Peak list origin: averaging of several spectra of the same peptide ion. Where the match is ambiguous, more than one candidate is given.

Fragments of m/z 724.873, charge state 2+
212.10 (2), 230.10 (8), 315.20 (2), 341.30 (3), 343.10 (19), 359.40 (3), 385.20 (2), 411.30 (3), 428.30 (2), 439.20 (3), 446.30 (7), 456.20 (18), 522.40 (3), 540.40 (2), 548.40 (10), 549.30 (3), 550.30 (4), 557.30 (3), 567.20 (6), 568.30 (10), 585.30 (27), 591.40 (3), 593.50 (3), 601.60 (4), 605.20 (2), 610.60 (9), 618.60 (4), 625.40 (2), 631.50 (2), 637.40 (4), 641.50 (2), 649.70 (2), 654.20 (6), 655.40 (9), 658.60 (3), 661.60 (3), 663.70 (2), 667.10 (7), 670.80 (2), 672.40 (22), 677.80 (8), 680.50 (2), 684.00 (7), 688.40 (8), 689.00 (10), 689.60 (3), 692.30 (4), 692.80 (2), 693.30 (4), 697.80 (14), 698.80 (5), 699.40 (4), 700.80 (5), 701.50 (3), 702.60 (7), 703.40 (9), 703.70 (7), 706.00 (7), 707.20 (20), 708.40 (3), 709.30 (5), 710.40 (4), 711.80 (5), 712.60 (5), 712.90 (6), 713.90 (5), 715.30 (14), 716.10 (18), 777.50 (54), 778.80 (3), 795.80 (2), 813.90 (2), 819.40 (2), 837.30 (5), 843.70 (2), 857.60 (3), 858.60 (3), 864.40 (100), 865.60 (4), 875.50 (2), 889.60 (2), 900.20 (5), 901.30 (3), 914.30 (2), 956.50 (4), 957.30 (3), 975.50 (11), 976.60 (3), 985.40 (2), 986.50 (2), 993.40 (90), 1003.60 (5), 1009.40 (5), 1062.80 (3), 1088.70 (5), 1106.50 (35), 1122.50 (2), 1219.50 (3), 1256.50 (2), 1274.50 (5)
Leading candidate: DNLLESPSFSALR (confidence 0.99)
Matched intensity: 59%
Bonds covered: 7 of 12
Protein match: Asparagine synthetase domain-containing protein C4F6.11c (SPBC4F6.11c, O74397)
Protein's organism: Schizosaccharomyces pombe
What each peak is:
446.30,y4
777.50,y7
864.40,y8
993.40,y9
1106.50,y10
610.60,y11 2+
230.10,b2
343.10,b3
456.20,b4
585.30,b5
672.40,b6
1274.50,b12
212.10,b2-H2O
439.20,b4-NH3
567.20,b5-H2O
568.30,b5-NH3
654.20,b6-H2O
655.40,b6-NH3
985.40,b9-H2O
986.50,b9-NH3
1256.50,b12-H2O
315.20,a3
557.30,a5
975.50,y9-H2O or a9
716.10,precursor-H2O 2+
865.60,y8 isotope

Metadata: This one is from Schizosaccharomyces pombe. Precursor fragmentation: CID. Expect fragment mass errors of up to 0.5 m/z.